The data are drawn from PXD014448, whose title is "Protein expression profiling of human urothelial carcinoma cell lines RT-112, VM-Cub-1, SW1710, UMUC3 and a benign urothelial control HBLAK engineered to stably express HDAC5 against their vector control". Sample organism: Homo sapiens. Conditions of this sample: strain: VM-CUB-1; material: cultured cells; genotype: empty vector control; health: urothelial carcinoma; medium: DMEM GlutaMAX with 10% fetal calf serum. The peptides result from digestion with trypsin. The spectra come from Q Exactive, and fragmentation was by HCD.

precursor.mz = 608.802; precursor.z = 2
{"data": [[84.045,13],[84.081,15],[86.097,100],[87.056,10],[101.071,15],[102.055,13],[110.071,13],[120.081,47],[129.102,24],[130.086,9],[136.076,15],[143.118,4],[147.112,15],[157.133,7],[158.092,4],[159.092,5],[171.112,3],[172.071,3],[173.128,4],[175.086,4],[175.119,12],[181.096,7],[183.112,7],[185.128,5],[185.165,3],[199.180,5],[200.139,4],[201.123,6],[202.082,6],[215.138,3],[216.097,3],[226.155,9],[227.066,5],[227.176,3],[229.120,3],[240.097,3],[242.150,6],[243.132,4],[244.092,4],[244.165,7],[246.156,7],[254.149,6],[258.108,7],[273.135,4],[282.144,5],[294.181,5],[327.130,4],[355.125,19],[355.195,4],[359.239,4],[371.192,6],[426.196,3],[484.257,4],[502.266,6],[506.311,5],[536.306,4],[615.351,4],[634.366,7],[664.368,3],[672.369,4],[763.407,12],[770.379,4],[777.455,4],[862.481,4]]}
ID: (pyro)-QDQVEQFLAR - 0.99
Mods: cyclisation to pyroglutamate on the N-terminus
Calculated mass: 1215.5884 Da
Neutral mass: 1215.589 Da
Order not shown by the fragments: Q1-D2
Labelled peaks: 86.097: imm(L/I), 120.081: imm(F), 355.125: b3, 101.071: imm(Q), 102.055: imm(E), 84.045: a1, 175.119: y1, 763.407: y6, 157.133: int(LA-CO), 258.108: int(EQ), 246.156: y2, 634.366: y5, 201.123: int(VE-CO), 185.128: int(LA), 506.311: y4, 227.066: b2, 244.092: int(DQ), 862.481: y7, 327.130: a3, 158.092: y1-NH3, 359.239: y3, 240.097: int(EQ-H2O), 229.120: int(VE), 216.097: int(DQ-CO)